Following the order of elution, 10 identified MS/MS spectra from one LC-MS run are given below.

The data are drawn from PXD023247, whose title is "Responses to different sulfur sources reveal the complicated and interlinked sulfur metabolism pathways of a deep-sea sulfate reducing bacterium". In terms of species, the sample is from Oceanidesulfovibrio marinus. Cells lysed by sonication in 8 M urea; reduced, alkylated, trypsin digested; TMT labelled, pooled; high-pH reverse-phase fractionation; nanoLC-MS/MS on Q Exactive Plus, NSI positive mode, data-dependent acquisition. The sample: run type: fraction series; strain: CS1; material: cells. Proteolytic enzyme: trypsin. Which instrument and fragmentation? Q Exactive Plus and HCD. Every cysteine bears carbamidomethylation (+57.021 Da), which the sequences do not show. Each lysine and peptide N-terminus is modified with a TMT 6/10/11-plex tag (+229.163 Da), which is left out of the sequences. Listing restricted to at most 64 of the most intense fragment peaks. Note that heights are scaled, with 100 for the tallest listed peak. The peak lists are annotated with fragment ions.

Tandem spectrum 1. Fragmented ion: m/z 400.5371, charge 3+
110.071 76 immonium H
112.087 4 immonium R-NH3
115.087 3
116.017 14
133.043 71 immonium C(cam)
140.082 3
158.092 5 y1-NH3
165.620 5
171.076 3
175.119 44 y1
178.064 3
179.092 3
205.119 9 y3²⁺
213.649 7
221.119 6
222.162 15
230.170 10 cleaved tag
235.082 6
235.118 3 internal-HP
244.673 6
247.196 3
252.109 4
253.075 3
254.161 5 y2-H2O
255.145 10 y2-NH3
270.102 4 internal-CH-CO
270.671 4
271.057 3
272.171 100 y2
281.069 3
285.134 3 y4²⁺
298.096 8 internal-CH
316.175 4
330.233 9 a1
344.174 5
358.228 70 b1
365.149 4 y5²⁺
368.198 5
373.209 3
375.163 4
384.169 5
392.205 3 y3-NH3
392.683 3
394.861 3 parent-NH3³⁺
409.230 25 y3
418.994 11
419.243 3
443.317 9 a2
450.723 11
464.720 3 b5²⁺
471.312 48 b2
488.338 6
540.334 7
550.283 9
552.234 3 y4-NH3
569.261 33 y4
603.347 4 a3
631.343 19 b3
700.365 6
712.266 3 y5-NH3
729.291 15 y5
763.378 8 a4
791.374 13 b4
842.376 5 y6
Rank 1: QICCHPR (99%)
Chemical formula: C46[13C]4H83N16[15N]O13S2

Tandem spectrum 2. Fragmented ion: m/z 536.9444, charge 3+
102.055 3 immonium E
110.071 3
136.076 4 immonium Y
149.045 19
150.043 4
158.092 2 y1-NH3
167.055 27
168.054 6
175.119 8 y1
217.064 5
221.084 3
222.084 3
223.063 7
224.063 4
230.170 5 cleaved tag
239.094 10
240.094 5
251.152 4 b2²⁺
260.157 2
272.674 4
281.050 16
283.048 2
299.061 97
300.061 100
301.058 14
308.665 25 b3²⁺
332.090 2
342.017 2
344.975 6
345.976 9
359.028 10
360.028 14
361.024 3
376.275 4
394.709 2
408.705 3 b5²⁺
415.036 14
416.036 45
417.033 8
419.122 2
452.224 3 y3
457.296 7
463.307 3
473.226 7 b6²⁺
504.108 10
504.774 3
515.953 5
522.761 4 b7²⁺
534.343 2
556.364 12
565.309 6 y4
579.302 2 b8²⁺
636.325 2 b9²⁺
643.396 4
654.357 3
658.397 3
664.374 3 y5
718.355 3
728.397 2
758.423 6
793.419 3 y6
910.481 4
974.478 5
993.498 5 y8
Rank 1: RDDAEEVLNYR (90%)
Chemical formula: C65[13C]4H110N19[15N]O24

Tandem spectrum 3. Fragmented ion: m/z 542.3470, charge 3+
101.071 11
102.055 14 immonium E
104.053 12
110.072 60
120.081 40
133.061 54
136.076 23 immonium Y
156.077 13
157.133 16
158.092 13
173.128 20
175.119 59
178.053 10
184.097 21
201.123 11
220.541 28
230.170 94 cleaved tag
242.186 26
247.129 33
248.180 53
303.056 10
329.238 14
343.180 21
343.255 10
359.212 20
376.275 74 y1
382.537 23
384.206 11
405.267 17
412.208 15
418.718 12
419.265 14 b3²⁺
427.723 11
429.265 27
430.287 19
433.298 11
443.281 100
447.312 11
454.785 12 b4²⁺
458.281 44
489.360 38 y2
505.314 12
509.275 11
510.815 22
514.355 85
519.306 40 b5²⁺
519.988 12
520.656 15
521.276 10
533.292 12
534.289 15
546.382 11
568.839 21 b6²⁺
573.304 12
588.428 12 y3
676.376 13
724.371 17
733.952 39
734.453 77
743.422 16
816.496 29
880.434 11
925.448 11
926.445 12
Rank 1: KSYAEVIK (90%)
Chemical formula: C67[13C]12H132N13[15N]3O19

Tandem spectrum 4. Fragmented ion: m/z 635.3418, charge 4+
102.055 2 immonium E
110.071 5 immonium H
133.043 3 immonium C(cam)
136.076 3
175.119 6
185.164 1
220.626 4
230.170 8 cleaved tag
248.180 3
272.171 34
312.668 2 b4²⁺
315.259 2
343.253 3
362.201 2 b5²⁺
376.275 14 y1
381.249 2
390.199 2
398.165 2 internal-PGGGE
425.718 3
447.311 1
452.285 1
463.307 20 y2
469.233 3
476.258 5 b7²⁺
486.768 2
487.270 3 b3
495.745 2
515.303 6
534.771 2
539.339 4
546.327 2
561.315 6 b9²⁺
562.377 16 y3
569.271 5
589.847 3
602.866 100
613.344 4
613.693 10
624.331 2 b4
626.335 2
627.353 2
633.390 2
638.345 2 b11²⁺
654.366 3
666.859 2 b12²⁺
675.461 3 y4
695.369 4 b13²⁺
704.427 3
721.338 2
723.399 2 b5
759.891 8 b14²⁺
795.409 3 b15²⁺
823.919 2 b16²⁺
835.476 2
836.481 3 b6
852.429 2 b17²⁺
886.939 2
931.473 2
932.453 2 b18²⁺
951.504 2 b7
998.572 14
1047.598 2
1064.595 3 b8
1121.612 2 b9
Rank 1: AADHVIDLGPGGGEAGGCIVSK (99%)
Chemical formula: C103[13C]8H182N28[15N]2O35S

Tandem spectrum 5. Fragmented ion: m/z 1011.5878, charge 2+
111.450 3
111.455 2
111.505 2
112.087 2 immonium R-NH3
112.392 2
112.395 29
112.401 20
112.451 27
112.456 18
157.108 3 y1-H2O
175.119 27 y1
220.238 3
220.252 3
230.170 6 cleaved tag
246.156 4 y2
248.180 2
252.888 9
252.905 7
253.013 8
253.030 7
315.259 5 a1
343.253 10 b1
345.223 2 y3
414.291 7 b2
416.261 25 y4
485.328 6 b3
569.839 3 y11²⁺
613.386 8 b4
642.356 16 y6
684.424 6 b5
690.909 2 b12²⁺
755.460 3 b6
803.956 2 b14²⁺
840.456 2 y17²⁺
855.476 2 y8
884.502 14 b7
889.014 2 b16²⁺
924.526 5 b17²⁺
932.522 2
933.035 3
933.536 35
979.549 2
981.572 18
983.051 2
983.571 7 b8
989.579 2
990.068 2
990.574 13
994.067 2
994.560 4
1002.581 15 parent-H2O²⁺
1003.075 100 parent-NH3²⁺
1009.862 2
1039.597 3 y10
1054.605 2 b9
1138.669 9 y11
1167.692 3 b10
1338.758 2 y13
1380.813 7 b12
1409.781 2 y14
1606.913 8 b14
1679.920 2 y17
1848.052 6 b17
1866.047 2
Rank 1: IAAQAAEVALGRPEAVAR (99%)
Chemical formula: C85[13C]4H153N26[15N]O26

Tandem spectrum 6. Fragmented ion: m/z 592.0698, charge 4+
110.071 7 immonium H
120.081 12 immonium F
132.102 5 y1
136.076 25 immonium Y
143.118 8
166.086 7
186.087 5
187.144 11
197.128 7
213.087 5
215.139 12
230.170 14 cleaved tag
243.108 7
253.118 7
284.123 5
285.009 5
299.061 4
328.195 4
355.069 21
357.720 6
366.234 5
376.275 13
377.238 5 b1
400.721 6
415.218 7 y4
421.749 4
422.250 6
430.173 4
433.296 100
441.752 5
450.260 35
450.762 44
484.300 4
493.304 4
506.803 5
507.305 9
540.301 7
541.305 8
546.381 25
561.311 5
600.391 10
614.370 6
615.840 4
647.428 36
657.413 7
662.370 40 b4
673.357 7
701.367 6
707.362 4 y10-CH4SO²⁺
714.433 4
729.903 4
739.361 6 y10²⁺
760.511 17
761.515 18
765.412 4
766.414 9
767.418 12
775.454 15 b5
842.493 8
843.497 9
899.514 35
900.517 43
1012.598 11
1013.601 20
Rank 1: FLGDIIYEHM[+15.9949]EKPDAI (90%)
Chemical formula: C103[13C]8H171N21[15N]2O31S
Probable second peptide in the scan: LSGLGGQGIITLGK [z=3] - 376.275 (y1); 433.296 (y2); 546.381 (y3); 600.391 (b4); 647.428 (y4); 657.413 (b5); 714.433 (b6); 760.511 (y5); 842.493 (b7); 899.514 (b8); 1012.598 (b9)

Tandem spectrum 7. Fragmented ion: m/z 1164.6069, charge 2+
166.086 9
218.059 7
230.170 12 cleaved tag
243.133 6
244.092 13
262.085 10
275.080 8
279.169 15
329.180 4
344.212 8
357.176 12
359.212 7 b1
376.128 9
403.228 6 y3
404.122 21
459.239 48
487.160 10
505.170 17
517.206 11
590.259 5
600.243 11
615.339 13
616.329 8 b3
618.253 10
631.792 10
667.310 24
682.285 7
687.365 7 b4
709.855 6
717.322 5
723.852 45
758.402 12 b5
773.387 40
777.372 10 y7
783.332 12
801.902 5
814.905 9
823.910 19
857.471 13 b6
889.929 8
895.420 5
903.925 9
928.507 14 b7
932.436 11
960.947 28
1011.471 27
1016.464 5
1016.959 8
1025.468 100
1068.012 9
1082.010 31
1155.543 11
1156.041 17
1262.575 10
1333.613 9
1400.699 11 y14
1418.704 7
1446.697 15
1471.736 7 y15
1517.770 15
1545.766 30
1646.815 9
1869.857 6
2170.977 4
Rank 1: EWAAAVAPLGLGADASTDEVR (90%)
Chemical formula: C99[13C]4H163N26[15N]O34

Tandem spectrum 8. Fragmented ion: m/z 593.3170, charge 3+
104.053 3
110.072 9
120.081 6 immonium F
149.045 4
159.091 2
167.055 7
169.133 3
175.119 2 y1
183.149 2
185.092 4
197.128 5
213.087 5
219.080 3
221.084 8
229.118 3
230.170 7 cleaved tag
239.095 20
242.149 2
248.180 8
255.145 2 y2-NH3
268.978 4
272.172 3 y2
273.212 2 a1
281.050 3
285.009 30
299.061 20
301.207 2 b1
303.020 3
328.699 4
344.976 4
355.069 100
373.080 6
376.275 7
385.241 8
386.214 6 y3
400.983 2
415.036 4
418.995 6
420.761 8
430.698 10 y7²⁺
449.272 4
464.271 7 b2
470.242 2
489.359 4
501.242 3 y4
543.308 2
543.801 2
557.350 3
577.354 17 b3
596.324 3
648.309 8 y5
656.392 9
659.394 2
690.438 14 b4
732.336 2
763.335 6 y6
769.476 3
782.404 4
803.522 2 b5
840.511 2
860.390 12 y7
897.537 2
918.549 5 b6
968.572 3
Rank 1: AYLLLDPDFDNPR (99%)
Chemical formula: C79[13C]4H125N18[15N]O24

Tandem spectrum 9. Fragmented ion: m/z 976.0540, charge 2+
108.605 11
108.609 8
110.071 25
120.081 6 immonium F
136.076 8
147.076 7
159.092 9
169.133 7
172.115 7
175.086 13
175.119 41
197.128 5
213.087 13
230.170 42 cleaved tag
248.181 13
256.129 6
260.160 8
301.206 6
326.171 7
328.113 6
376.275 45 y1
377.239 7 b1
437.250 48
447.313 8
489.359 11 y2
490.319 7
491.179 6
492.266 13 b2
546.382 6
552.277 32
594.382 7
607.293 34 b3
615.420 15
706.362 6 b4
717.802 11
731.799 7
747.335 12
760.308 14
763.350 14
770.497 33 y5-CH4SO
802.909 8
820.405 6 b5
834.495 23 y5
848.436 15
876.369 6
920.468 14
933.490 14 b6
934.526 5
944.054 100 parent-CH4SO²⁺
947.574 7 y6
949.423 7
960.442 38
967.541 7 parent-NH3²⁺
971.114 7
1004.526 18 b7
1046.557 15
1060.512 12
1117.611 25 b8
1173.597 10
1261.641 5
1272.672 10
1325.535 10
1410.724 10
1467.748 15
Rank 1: FDDVNLALPTM[+15.9949]LK (99%)
Chemical formula: C83[13C]8H149N17[15N]2O25S

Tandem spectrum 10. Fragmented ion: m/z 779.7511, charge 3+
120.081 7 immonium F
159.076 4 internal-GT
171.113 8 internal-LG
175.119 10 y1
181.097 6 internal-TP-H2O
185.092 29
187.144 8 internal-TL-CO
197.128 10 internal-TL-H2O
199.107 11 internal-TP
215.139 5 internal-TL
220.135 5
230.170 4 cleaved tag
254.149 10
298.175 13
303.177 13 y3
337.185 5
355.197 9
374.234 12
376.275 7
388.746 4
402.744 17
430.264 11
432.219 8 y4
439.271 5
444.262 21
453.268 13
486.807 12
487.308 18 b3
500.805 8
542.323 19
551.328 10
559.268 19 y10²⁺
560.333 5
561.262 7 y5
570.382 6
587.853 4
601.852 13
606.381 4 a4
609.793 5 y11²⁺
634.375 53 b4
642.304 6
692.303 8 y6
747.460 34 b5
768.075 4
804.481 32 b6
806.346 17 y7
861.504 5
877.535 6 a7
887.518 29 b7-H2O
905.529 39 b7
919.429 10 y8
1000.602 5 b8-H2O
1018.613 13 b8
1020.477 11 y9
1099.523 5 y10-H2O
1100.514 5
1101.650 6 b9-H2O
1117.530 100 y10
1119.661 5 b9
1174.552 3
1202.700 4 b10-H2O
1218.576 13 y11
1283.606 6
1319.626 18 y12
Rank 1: GSLFLGTLTTPTINMEEGAR (99%)
Chemical formula: C99[13C]4H170N25[15N]O33S